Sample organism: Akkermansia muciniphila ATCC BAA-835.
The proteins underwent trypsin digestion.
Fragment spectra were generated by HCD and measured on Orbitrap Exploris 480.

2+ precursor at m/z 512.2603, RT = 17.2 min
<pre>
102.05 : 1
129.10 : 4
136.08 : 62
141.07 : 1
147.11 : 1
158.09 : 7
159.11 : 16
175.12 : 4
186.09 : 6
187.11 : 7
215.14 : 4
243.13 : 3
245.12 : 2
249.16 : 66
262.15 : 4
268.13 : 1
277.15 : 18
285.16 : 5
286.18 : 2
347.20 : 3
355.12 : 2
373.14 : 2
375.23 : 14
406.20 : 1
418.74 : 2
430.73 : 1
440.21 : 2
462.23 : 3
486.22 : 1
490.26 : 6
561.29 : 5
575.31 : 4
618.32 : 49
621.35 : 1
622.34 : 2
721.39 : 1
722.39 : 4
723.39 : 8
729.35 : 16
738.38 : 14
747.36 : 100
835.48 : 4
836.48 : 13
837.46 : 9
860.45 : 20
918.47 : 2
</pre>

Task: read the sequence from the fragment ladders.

In neutral form, the 2+ precursor at m/z 512.2603 has a mass of 1022.506 Da.

Reading the y ions from the C-terminus, with water plus a proton (19.018) as the start:
y1 175.12: +156.10 = R
y2 262.15: +87.03 = S
y3 375.23: +113.08 = L/I
y4 490.26: +115.03 = D
y5 561.29: +71.03 = A
y6 618.32: +57.03 = G
y7 747.36: +129.04 = E
y8 860.45: +113.09 = L/I
Delta mass, final y ion to intact peptide (MH+): 163.06 = Y

b series, N-terminal end first, starting from the mass of a proton (1.007):
b2 277.15: +276.14 = possibly L/I + Y (order not shown)
b3 406.20: +129.05 = E

Sequence matched: YLEGADISR (theoretical mass 1022.503 Da). The mass differences alone cannot distinguish L from I.

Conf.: very strong
Assignments:
| m/z | ion |
|---|---|
| 747.36 | y7 |
| 249.16 | a2 |
| 136.08 | imm(Y) |
| 618.32 | y6 |
| 860.45 | y8 |
| 277.15 | b2 |
| 729.35 | y7-H2O |
| 375.23 | y3 |
| 158.09 | y1-NH3 |
| 490.26 | y4 |
| 561.29 | y5 |
| 175.12 | y1 |
| 262.15 | y2 |
| 215.14 | internal LE-CO |
| 243.13 | internal LE |
| 245.12 | y2-NH3 |
| 373.14 | internal EGAD |
| 102.05 | imm(E) |
| 406.20 | b3 |
| 430.73 | y8++ |